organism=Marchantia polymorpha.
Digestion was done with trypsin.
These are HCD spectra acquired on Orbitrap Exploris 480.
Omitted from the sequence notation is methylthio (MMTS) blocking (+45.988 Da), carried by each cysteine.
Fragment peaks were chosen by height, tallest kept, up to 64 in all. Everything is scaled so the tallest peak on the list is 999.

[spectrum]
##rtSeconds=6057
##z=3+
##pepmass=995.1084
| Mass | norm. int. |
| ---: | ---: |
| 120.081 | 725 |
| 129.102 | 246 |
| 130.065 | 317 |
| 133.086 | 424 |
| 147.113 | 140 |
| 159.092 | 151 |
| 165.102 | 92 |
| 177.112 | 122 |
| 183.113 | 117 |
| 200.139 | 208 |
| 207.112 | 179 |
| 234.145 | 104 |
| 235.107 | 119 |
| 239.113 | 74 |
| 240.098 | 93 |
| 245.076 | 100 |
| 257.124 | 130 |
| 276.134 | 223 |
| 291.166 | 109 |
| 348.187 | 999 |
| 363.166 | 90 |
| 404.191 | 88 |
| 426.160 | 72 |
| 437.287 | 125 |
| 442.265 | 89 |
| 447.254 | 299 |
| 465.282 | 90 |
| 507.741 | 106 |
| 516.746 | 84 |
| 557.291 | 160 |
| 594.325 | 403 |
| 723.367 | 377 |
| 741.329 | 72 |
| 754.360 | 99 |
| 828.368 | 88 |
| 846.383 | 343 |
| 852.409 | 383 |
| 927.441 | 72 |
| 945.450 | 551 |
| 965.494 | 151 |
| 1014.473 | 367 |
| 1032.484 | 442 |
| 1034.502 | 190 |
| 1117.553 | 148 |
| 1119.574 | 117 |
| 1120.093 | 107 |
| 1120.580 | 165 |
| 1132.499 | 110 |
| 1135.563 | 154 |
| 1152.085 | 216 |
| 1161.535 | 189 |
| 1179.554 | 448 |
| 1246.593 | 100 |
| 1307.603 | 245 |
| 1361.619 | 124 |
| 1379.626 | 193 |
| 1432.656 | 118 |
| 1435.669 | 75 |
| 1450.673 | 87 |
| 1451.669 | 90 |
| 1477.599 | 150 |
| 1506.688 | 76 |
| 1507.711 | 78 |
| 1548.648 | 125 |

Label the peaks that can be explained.
147.113 (y(1)), 234.145 (y(2)), 291.166 (y(3)), 348.187 (y(4)), 447.254 (y(5)), 594.325 (y(6)), 723.367 (y(7)), 852.409 (y(8)), 965.494 (y(9)), 1132.499 (y(10)), 1477.599 (y(13)), 1548.648 (y(14)), 200.139 (b(2)), 442.265 (b(4)), 557.291 (b(5)), 846.383 (b(8)), 945.450 (b(9)), 1032.484 (b(10)), 516.746 (b(10)++), 1179.554 (b(11)), 1307.603 (b(12)), 1435.669 (b(13)), 129.102 (y(1)-H2O), 1135.563 (y(11)-H3PO4), 1379.626 (y(13)-H3PO4), 1450.673 (y(14)-H3PO4), 183.113 (b(2)-NH3), 828.368 (b(8)-H2O), 927.441 (b(9)-H2O), 1014.473 (b(10)-H2O), 507.741 (b(10)-H2O++), 1161.535 (b(11)-H2O), 207.112 (int(SF-CO)), 235.107 (int(SF)), 245.076 (int(DE)), 257.124 (int(QQ)), 276.134 (int(FQ)), 363.166 (int(SFQ)), 404.191 (int(FQQ)), 120.081 (imm(F)), 1451.669 (y(14)-H3PO4 isotope)

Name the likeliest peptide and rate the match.
KAELDSSDVSFQQADETS(ph)LEEFVGGSK, very high

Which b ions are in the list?
b2, b4, b5, b8, b9, b10, b11, b12 and b13.

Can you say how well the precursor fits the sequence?
The theoretical value, m/z 995.1079, yields a relative error of +0.5 ppm.

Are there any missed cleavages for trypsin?
Yes: after K1 (1 in all).